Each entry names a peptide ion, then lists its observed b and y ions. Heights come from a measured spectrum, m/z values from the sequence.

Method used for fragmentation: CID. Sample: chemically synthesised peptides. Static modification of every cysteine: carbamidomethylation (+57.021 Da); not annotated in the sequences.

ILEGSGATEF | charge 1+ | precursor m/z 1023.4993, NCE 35
[858.42,100] <b9>
[797.33,37] <y8>
[668.29,33] <y7>
[729.38,31] <b8>
[628.33,30] <b7>
[467.21,19] <y4>
[611.27,9] <y6>
[557.29,6] <b6>
[356.22,4] <b3>
[500.27,4] <b5>
[524.24,4] <y5>
[910.42,4] <y9>
[396.18,3] <y3>
[413.24,1] <b4>

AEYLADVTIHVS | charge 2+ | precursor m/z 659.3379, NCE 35
[557.28,100] <b10++>
[556.31,84] <y5>
[841.44,74] <y8>
[762.37,60] <b7>
[770.40,53] <y7>
[1113.56,51] <b10>
[606.82,48] <b11++>
[548.27,30] <b5>
[559.30,25] <y10++>
[364.15,24] <b3>
[342.18,23] <y3>
[477.23,23] <b4>
[954.53,23] <y9>
[1117.59,18] <y10>
[455.26,17] <y4>
[863.41,16] <b8>
[976.50,9] <b9>
[477.77,7] <y9++>
[201.09,5] <b2>
[205.12,5] <y2>
[623.82,4] <y11++>
[385.71,2] <y7++>
[663.30,2] <b6>
[328.19,1] <y6++>
[1212.63,1] <b11>

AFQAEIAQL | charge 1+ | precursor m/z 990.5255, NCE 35
[859.43,100] <b8>
[731.37,99] <b7>
[660.34,84] <b6>
[547.25,27] <b5>
[418.21,5] <b4>
[772.42,5] <y7>
[347.17,4] <b3>
[573.32,4] <y5>
[644.36,4] <y6>
[444.28,3] <y4>

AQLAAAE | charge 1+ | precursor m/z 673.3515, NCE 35
[526.30,100] <b6>
[455.26,51] <b5>
[474.26,18] <y5>
[384.22,15] <b4>
[313.19,6] <b3>
[361.17,5] <y4>
[200.10,2] <b2>
[602.31,2] <y6>

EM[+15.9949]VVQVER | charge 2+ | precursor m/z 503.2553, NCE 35
[531.29,100] <y4>
[304.16,51] <y2>
[403.23,50] <y3>
[630.36,42] <y5>
[376.15,30] <b3>
[475.22,27] <b4>
[729.43,26] <y6>
[702.35,19] <b6>
[175.12,13] <y1>
[438.73,7] <y7++>
[365.22,6] <y6++>
[603.28,5] <b5>
[831.39,4] <b7>
[277.09,2] <b2>
[315.68,2] <y5++>
[876.46,2] <y7>

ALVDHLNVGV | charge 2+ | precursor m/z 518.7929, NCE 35
[862.48,100] <b8>
[763.41,63] <b7>
[460.25,34] <b9++>
[919.50,32] <b9>
[175.11,27] <y2>
[852.46,27] <y8>
[274.18,25] <y3>
[431.74,13] <b8++>
[753.39,10] <y7>
[501.30,9] <y5>
[649.37,8] <b6>
[426.73,7] <y8++>
[185.13,5] <b2>
[382.21,4] <b7++>
[388.22,4] <y4>
[284.20,2] <b3>
[483.27,2] <y9++>
[536.28,2] <b5>
[638.36,2] <y6>
[399.22,1] <b4>

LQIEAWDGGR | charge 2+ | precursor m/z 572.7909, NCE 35
[903.43,100] <y8>
[790.35,46] <y7>
[242.15,42] <b2>
[661.31,23] <y6>
[555.31,21] <b5>
[590.27,20] <y5>
[355.23,14] <b3>
[404.19,11] <y4>
[484.28,8] <b4>
[289.16,7] <y3>
[741.39,7] <b6>
[516.25,5] <y9++>
[856.42,4] <b7>
[452.22,2] <y8++>
[970.46,1] <b9>

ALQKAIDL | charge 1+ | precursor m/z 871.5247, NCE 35
[625.40,100] <b6>
[740.43,89] <b7>
[512.32,46] <b5>
[441.28,19] <b4>
[559.34,13] <y5>
[313.19,12] <b3>
[687.40,6] <y6>

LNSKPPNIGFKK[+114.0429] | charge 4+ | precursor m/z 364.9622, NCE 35
[448.59,100] <y11+++>
[410.74,61] <y6++>
[443.26,52] <b4>
[353.72,37] <y5++>
[507.79,28] <y8++>
[228.13,16] <b2>
[461.26,13] <b9++>
[615.35,11] <y10++>
[593.34,10] <y4>
[319.19,5] <b6++>
[338.86,4] <y8+++>
[410.57,4] <y10+++>
[536.32,4] <y3>
[571.84,4] <y9++>
[297.17,3] <y4++>
[376.21,3] <b7++>
[261.16,2] <y1>
[381.56,2] <y9+++>
[399.56,2] <b11+++>
[198.45,1] <y4+++>
[268.66,1] <y3++>
[315.17,1] <b3>
[389.25,1] <y2>
[459.26,1] <y7++>

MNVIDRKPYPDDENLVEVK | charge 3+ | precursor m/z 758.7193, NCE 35
[1014.99,100] <b17++>
[965.50,52] <y16++>
[851.44,47] <y14++>
[1157.57,35] <y10>
[246.18,24] <y2>
[579.29,22] <y10++>
[908.96,22] <y15++>
[900.93,21] <b15++>
[857.47,20] <b7>
[722.85,19] <b12++>
[1117.58,17] <b9>
[345.16,16] <b3>
[665.33,16] <b11++>
[945.49,16] <y8>
[1072.06,16] <y18++>
[830.46,15] <y7>
[1064.52,15] <b18++>
[950.47,14] <b16++>
[773.39,12] <y13++>
[844.39,12] <b14++>
[559.29,10] <b9++>
[729.37,10] <b6>
[573.27,9] <b5>
[660.82,9] <y11++>
[709.35,9] <y12++>
[701.42,7] <y6>
[1060.52,7] <y9>
[375.22,4] <y3>
[787.37,4] <b13++>
[458.24,3] <b4>
[474.29,3] <y4>
[587.38,3] <y5>
[473.25,2] <y8++>
[1320.63,2] <y11>
[1329.66,2] <b11>
[1417.68,2] <y12>
[1444.69,2] <b12>
[429.24,1] <b7++>
[530.76,1] <y9++>
[607.82,1] <b10++>
[1573.73,1] <b13>

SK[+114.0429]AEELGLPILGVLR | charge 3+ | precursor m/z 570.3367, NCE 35
[384.26,100] <y7++>
[471.75,75] <b8++>
[767.51,74] <y7>
[444.29,60] <y4>
[942.49,38] <b8>
[633.36,37] <b11++>
[557.38,21] <y5>
[829.41,16] <b7>
[661.87,9] <b12++>
[387.27,6] <y3>
[440.80,6] <y8++>
[711.40,6] <b13++>
[576.82,5] <b10++>
[401.21,4] <b3>
[415.21,4] <b7++>
[670.46,4] <y6>
[772.38,4] <b6>
[288.20,3] <y2>
[520.27,3] <b9++>
[659.30,3] <b5>
[330.18,2] <b2>
[469.31,2] <y9++>
[530.26,2] <b4>
[525.86,1] <y10++>
[811.49,1] <y14++>
[937.62,1] <y9>